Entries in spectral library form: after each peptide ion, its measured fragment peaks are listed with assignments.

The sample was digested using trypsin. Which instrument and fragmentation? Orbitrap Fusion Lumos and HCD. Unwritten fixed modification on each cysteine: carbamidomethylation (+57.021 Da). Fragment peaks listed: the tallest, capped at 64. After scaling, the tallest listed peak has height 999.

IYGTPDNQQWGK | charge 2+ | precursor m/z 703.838
<pre>
1294.593 / 81
1130.527 / 238 [y10]
1124.493 / 198
1023.444 / 163
972.457 / 633 [y8]
910.494 / 254
909.492 / 158
894.402 / 254
804.377 / 94
780.358 / 149
760.378 / 125 [y6]
713.422 / 86
710.395 / 81
693.326 / 82
676.318 / 79
613.328 / 173
590.326 / 89
556.761 / 76 [y10-H2O^2]
556.322 / 106
490.231 / 124
486.732 / 228 [y8^2]
477.250 / 87
432.247 / 205
391.163 / 78
390.214 / 129 [y3]
386.242 / 187
334.178 / 173 [b3]
322.189 / 107
283.144 / 85
278.114 / 84
277.156 / 303 [b2]
272.173 / 90
262.119 / 114
254.151 / 88
249.161 / 765 [a2]
234.124 / 153
231.098 / 111
216.098 / 89
215.140 / 206
213.088 / 136
204.135 / 300 [y2]
203.103 / 86
201.124 / 89
199.181 / 78
197.129 / 106
187.145 / 241
185.165 / 75
185.129 / 78
185.093 / 87
175.119 / 202
173.129 / 87
171.113 / 176
159.092 / 91 [Imm-W]
159.077 / 96
158.093 / 105
157.134 / 190
152.057 / 96
147.113 / 245 [y1]
143.118 / 112
136.076 / 999 [Imm-Y]
130.087 / 121 [y1-NH3]
129.103 / 512 [y1-H2O]
120.081 / 243
110.072 / 151
</pre>
Estimated confidence: 99%

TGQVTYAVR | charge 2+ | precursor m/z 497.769
<pre>
916.420 / 104
783.380 / 78
721.334 / 116
708.408 / 186 [y6]
670.323 / 60
658.356 / 117
609.339 / 271 [y5]
592.291 / 63
572.282 / 154
571.323 / 107
508.290 / 101 [y4]
500.280 / 80
494.765 / 98
458.714 / 70
449.774 / 328
413.727 / 345
409.732 / 66 [y7-H2O^2]
409.222 / 62
392.193 / 109
371.160 / 60
287.136 / 118 [b3]
277.119 / 60
256.130 / 82
252.110 / 106
249.124 / 119
213.161 / 77
212.104 / 129
204.135 / 108
200.140 / 191
187.145 / 65
187.108 / 74
186.124 / 106
185.166 / 256
183.113 / 62
175.120 / 278 [y1]
173.129 / 114
169.098 / 159
159.077 / 152 [b2]
157.134 / 328
152.057 / 75
147.113 / 196
143.118 / 194
143.082 / 138
141.103 / 152
136.076 / 532 [Imm-Y]
133.043 / 74
131.082 / 128 [a2]
130.087 / 134
129.103 / 802
129.066 / 63
126.092 / 130
120.081 / 309
115.087 / 224
113.071 / 159
112.051 / 96
110.072 / 422
104.053 / 81
102.055 / 104
101.071 / 256 [Imm-Q]
88.040 / 69
87.056 / 86
86.097 / 999
84.081 / 392
84.045 / 294 [Imm-Q-NH3]
</pre>
Estimated confidence: 99%

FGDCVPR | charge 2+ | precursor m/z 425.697
<pre>
703.321 / 308 [y6]
685.310 / 11 [y6-H2O]
658.379 / 18
646.300 / 129 [y5]
642.384 / 13
574.322 / 18
531.273 / 166 [y4]
477.211 / 10
452.714 / 12
421.565 / 11
380.194 / 14
371.241 / 53 [y3]
362.184 / 14
341.147 / 10
337.152 / 11
333.088 / 18 [int GDC]
320.125 / 36 [b3]
284.125 / 14
276.066 / 14 [int DC]
272.173 / 135 [y2]
267.110 / 37
260.198 / 16
255.146 / 61 [y2-NH3]
249.161 / 21
249.099 / 74
240.135 / 10
226.119 / 11
221.104 / 38
205.098 / 75 [b2]
177.103 / 83 [a2]
175.120 / 49 [y1]
173.129 / 11
147.113 / 52
136.076 / 76
133.061 / 14
133.044 / 17 [Imm-C(cam)]
132.081 / 18
130.087 / 56
129.103 / 134
120.081 / 999 [Imm-F]
115.087 / 13
110.072 / 38
102.055 / 11
101.071 / 10
88.040 / 12 [Imm-D]
86.097 / 127
84.081 / 94
84.045 / 23
</pre>
Estimated confidence: 99%

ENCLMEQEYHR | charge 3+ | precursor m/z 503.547
<pre>
992.427 / 265 [y7]
861.387 / 476 [y6]
844.368 / 85 [y6-NH3]
843.378 / 92 [y6-H2O]
732.345 / 500 [y5]
715.319 / 119 [y5-NH3]
642.315 / 71
633.276 / 251 [y9^2]
624.765 / 87 [y9-NH3^2]
604.286 / 432 [y4]
553.260 / 319 [y8^2]
499.199 / 75 [b4-H2O]
496.718 / 999 [y7^2]
488.207 / 97 [y7-NH3^2]
478.708 / 153
475.243 / 410 [y3]
472.734 / 137
454.177 / 227
431.198 / 264 [y6^2]
422.193 / 497 [y6-H2O^2]
413.680 / 167
409.156 / 85
408.190 / 90
391.163 / 133
386.115 / 533 [b3-H2O]
366.676 / 131 [y5^2]
363.168 / 386
358.164 / 210 [y5-NH3^2]
358.120 / 85
357.671 / 175 [y5-H2O^2]
341.093 / 131
312.179 / 310 [y2]
295.105 / 87
274.123 / 172 [int CL]
261.091 / 226 [int ME]
258.109 / 84 [int EQ]
246.128 / 387 [int CL-CO]
244.094 / 90 [b2]
243.110 / 97
240.099 / 118 [int EQ-H2O]
233.096 / 222 [int ME-CO]
226.083 / 499 [b2-H2O]
217.138 / 171
209.057 / 152
208.072 / 86
201.124 / 151
199.181 / 166
199.072 / 107
185.166 / 115
181.061 / 179
175.120 / 428 [y1]
169.134 / 145
159.113 / 70
147.113 / 139
136.076 / 357 [Imm-Y]
133.044 / 321 [Imm-C(cam)]
130.087 / 72
129.103 / 247
129.066 / 95
120.081 / 202
110.072 / 121 [Imm-H]
104.053 / 143 [Imm-M]
102.055 / 223 [a1]
101.071 / 71 [Imm-Q]
</pre>
Estimated confidence: 99%

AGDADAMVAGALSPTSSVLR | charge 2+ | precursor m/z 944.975
<pre>
1467.749 / 70
1459.798 / 45 [y15]
1388.760 / 148 [y14]
1354.664 / 179
1297.641 / 35
1257.720 / 407 [y13]
1168.599 / 348
1158.652 / 999 [y12]
1087.614 / 827 [y11]
1081.510 / 42
1030.593 / 174 [y10]
959.555 / 337 [y9]
958.463 / 37
930.402 / 49 [b11]
859.364 / 41 [b10]
846.471 / 481 [y8]
843.435 / 131
802.343 / 49 [b9]
784.334 / 31 [b9-H2O]
759.439 / 325 [y7]
731.306 / 127 [b8]
715.375 / 34
713.295 / 46 [b8-H2O]
660.268 / 49
632.237 / 224 [b7]
614.226 / 72 [b7-H2O]
600.265 / 41
561.200 / 52
556.240 / 93
555.243 / 56
543.189 / 51
539.213 / 70
501.196 / 195 [b6]
488.220 / 61
483.186 / 99 [b6-H2O]
468.175 / 62
456.175 / 49
430.159 / 178 [b5]
426.273 / 100
417.182 / 34 [int DAMV]
412.148 / 144 [b5-H2O]
398.278 / 56
389.151 / 59 [int ADAM]
384.153 / 59
359.121 / 55 [int GDAD]
327.204 / 235
318.113 / 42 [int DAM]
315.131 / 68 [b4]
302.155 / 32 [int AMV]
302.100 / 31 [int DAD]
288.204 / 39 [y2]
287.136 / 33 [a4]
258.109 / 58 [int ADA]
244.094 / 99 [b3]
228.135 / 33 [int VAG]
214.119 / 40
213.161 / 49 [int VL]
187.072 / 35 [int DA]
186.124 / 53
185.165 / 58 [int VL-CO]
175.120 / 119 [y1]
136.076 / 68
129.103 / 61
120.081 / 39
</pre>
Estimated confidence: 99%